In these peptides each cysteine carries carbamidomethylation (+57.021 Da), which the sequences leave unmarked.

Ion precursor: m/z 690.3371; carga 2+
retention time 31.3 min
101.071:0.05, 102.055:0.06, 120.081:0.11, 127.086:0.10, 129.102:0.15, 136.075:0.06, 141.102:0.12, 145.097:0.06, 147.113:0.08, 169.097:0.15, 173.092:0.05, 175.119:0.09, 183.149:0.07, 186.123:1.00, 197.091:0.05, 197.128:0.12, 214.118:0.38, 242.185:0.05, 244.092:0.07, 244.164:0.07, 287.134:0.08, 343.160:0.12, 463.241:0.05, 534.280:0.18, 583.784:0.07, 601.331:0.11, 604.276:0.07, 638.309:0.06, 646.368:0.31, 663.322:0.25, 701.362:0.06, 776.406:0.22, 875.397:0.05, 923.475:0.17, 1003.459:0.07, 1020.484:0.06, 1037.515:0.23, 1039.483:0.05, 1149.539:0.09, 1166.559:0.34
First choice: NVENFLEACRK (99%)
Theoretical neutral mass: 1378.6663 Da | Error: -4.8 ppm | Bond coverage: 8 of 10
Peaks accounted for: y1 = 147.113; y3 = 463.241; y4 = 534.280; y5 = 663.322; y6 = 776.406; y7 = 923.475; y8 = 1037.515; y9 = 1166.559; y9++ = 583.784; b2 = 214.118; b3 = 343.160; b5 = 604.276; y1-H2O = 129.102; y8-NH3 = 1020.484; y9-NH3 = 1149.539; b2-NH3 = 197.091; a2 = 186.123; int. EN = 244.092; imm. E = 102.055; imm. F = 120.081

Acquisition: Taxon: Homo sapiens. Sample details: run type: fraction series; strain: HCCLM3; material: cells; health: hepatocellular carcinoma; method: Q Exactive, data-dependent LC-MS/MS. Fragmentation: HCD.